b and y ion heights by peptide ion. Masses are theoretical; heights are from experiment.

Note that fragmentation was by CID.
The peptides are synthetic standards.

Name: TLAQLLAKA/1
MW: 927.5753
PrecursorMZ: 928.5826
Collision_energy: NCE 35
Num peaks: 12
286.176 5 b3
289.187 2 y3
402.271 21 y4
414.235 10 b4
515.355 18 y5
527.319 50 b5
640.403 63 b6
643.414 11 y6
711.440 100 b7
714.451 24 y7
827.535 2 y8
839.535 32 b8

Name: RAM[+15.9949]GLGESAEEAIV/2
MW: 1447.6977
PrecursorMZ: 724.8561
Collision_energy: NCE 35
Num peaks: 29
228.146 1 b2
231.170 1 y2
302.207 1 y3
366.179 1 b7++
375.181 1 b3
409.695 1 b8++
431.250 1 y4
432.202 1 b4
445.213 1 b9++
509.735 1 b10++
545.286 2 b5
560.293 1 y5
574.256 4 b11++
602.308 2 b6
609.775 62 b12++
666.317 100 b13++
718.362 1 y7
731.350 1 b7
818.383 1 b8
847.404 1 y8
889.420 2 b9
904.426 1 y9
1017.510 1 y10
1018.462 2 b10
1074.531 1 y11
1147.505 2 b11
1218.542 9 b12
1221.567 1 y12
1331.626 1 b13

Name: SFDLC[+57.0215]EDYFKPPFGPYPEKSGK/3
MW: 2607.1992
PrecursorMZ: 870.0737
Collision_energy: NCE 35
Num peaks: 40
291.166 1 y3
323.182 1 y6++
350.135 16 b3
419.261 1 y4
453.240 1 y8++
463.219 7 b4
481.751 6 y9++
548.304 2 y5
555.285 2 y10++
603.811 6 y11++
623.249 4 b5
645.357 13 y6
652.338 62 y12++
653.276 11 b10++
716.385 41 y13++
752.292 9 b6
789.919 31 y14++
808.420 10 y7
823.863 10 b13++
852.374 100 b14++
905.473 8 y8
928.965 27 y16++
962.494 13 y9
982.432 2 b16++
993.486 45 y17++
1030.382 8 b8
1073.501 65 y18++
1095.480 5 b18++
1109.563 4 y10
1130.043 15 y19++
1159.527 9 b19++
1177.451 14 b9
1187.557 50 y20++
1206.615 4 y11
1303.668 15 y12
1305.546 10 b10
1402.598 1 b11
1431.763 1 y13
1578.832 1 y14
1703.741 1 b14

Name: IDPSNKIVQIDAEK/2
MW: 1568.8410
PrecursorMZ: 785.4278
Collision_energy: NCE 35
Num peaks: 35
229.118 1 b2
276.155 1 y2
326.171 1 b3
347.193 2 y3
401.719 1 y7++
413.203 1 b4
458.261 1 y8++
462.219 2 y4
498.280 1 b9++
522.308 1 y9++
527.246 1 b5
554.822 1 b10++
575.304 1 y5
579.330 1 y10++
622.846 1 y11++
647.854 1 b12++
655.341 1 b6
671.372 100 y12++
703.362 2 y6
712.375 1 b13++
728.886 2 y13++
768.425 3 b7
802.430 5 y7
867.493 1 b8
915.515 5 y8
995.552 2 b9
1043.609 2 y9
1108.636 1 b10
1157.652 1 y10
1223.663 2 b11
1244.684 1 y11
1294.700 1 b12
1341.737 1 y12
1423.743 1 b13
1456.764 1 y13